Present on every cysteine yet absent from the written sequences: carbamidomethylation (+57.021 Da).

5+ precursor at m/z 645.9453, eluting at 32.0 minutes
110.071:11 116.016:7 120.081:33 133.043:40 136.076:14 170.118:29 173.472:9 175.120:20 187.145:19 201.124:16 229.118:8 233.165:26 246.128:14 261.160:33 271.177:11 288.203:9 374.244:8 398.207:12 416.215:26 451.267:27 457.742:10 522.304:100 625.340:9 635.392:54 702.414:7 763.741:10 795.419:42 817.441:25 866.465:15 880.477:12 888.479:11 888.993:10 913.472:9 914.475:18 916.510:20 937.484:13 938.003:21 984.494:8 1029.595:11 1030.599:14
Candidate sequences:
#1 NSK[hydroxyisobutyryl]PIHTTILNPHVHVIGEDAACIAYIR - tentative
Neutral mass: 3224.690 Da
Peak assignments: 175.120 = y1 | 288.203 = y2 | 451.267 = y3 | 522.304 = y4 | 635.392 = y5 | 795.419 = y6 | 398.207 = y6 2+ | 866.465 = y7 | 937.484 = y8 | 416.215 = b3 | 888.479 = b15 2+ | 938.003 = b16 2+ | 763.741 = b20 3+ | 271.177 = y2-NH3 | 110.071 = immonium H | 133.043 = immonium C(cam) | 136.076 = immonium Y

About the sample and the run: The analysed material came from Mus musculus. Peptides were generated by digestion with trypsin. How were the spectra acquired? On Q Exactive Plus, using HCD.